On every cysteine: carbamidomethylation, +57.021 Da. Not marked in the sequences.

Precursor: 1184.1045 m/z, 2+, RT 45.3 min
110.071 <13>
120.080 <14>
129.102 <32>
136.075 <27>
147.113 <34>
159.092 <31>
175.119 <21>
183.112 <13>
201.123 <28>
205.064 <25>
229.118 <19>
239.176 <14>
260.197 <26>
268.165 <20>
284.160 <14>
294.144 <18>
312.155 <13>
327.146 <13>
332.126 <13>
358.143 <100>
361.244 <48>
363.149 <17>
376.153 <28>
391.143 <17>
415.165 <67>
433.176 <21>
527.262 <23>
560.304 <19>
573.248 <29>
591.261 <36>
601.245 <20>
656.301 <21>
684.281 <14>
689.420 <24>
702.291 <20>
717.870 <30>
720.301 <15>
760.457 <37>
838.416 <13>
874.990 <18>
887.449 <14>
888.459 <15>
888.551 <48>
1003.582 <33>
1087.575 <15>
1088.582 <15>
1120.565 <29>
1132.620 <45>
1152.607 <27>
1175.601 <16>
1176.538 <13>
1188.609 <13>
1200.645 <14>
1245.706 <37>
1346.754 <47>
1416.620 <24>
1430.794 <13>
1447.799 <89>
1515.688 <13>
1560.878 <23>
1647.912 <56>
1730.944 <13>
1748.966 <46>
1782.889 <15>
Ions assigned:
| m/z | ion |
|---|---|
| 147.113 | y1+ +K |
| 260.197 | y2+ +L |
| 361.244 | y3+ +T |
| 689.420 | y6+ +QTV |
| 760.457 | y7+ +A |
| 888.551 | y8+ +K |
| 1003.582 | y9+ +D |
| 1132.620 | y10+ +E |
| 1245.706 | y11+ +L |
| 1346.754 | y12+ +T |
| 1447.799 | y13+ +T |
| 1560.878 | y14+ +L |
| 1647.912 | y15+ +S |
| 1748.966 | y16+ +T |
| 874.990 | y16++ |
| 229.118 | b2+ +EV |
| 376.153 | b3+ +M(+15.99) |
| 433.176 | b4+ +G |
| 720.301 | b6+ +WT |
| 129.102 | y1-H2O+ |
| 1730.944 | y16-H2O+ |
| 312.155 | b3-CH4SO+ |
| 358.143 | b3-H2O+ |
| 415.165 | b4-H2O+ |
| 601.245 | b5-H2O+ |
| 656.301 | b6-CH4SO+ |
| 702.291 | b6-H2O+ |
| 201.123 | a2+ |
| 1175.601 | prec-NH3++ |
| 205.064 | int(M(+15.99)G) |
| 391.143 | int(M(+15.99)GW) |
| 159.092 | imm(W) |
Rank 1: EVM(+15.99)GWTSLTTLEDKAQTVTLK (toss-up, 50%); else EVM(+15.99)GWTSLTTIEDKAQTVTLK (toss-up, 50%)
The sequence fits with Ile and with Leu.
Measured neutral mass: 2366.194 Da

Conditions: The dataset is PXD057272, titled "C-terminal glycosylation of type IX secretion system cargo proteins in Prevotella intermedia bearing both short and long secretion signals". Biological source: Prevotella intermedia ATCC 25611 = DSM 20706. Experimental condition: strain: ATCC 25611; medium: brain-heart infusion and tryptic soy broth with hemin, vitamin K and cysteine; time: 24 h growth. Peptides were produced with trypsin as the protease. Source instrument: Orbitrap Fusion Lumos.